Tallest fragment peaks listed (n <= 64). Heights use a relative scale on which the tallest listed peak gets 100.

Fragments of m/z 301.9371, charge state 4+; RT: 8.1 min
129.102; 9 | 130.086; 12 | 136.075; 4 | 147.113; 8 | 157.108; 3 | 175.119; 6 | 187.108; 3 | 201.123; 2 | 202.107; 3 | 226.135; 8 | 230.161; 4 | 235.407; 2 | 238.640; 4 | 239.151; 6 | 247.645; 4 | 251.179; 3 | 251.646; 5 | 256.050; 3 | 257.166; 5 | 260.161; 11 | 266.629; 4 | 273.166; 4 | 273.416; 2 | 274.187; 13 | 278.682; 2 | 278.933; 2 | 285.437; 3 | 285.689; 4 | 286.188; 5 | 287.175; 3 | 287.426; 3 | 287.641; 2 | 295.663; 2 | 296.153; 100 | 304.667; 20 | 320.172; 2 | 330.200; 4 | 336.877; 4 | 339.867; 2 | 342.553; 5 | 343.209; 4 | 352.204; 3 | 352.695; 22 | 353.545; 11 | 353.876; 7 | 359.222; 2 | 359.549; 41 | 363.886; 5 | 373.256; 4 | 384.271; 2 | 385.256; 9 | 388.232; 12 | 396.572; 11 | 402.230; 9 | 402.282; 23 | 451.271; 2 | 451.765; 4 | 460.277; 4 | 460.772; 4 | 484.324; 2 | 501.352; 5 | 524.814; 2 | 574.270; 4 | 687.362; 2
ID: RYRDIVVRK (prob. 99%)
Molecular formula: C53H93N19O13
Calculated mass: 1203.7200 Da
Precursor error: -0.6 ppm
Intensity explained: 50%
Bonds covered: 8 of 8
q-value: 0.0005
Protein: Chromodomain Y-like protein (CDYL, Q9Y232)
Species: Homo sapiens
Order not shown by the fragments: none
Fragment matches: 296.153: b4²⁺, 402.282: y3, 352.695: b5²⁺, 130.086: y1-NH3, 353.545: b8³⁺, 402.230: b6²⁺, 385.256: y3-NH3, 129.102: y1-H2O, 147.113: y1, 286.188: y2-NH3, 501.352: y4, 238.640: b3²⁺, 574.270: b4-NH3, 451.765: b7²⁺, 136.075: Y immonium, 251.179: y4²⁺, 320.172: b2, 484.324: y4-NH3, 524.814: y8²⁺, 287.641: b4-NH3²⁺, 384.271: y3-H2O, 687.362: b5-NH3

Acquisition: Organism(s): Homo sapiens. Recorded for this sample: strain: LP-1; material: cell line MHC class I immunopeptides; extract: 35% acetonitrile C18 elution. The peptides under study were measured in the absence of a protease digestion step. Recorded with HCD fragmentation (instrument: Q Exactive).